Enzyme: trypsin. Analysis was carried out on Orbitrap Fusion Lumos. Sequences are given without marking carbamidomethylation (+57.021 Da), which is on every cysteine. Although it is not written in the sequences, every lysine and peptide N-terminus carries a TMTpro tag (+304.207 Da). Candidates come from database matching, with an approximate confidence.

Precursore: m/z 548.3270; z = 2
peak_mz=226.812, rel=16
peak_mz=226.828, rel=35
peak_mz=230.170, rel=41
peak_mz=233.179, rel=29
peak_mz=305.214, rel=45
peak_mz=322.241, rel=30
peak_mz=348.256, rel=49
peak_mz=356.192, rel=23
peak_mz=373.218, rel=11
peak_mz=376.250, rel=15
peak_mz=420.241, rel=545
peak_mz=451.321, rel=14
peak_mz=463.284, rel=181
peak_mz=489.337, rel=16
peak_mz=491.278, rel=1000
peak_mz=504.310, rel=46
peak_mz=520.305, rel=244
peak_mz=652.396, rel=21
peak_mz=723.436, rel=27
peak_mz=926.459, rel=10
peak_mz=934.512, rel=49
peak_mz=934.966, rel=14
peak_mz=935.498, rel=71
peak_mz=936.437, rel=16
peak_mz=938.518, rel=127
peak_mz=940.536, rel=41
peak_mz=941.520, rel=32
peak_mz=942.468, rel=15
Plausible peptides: {"ALYAPTR": "probable"}
Chemical formula: C44[13C]7H83N11[15N]2O13; Mass error: -1.3 ppm; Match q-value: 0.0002; Precursor neutral mass: 1094.639 Da; Residues whose order the peaks leave open: P5-R7
Fragment assignments: 305.214 is intact tag; 348.256 is a1; 356.192 is y3-NH3; 373.218 is y3; 376.250 is b1; 489.337 is b2; 652.396 is b3; 723.436 is b4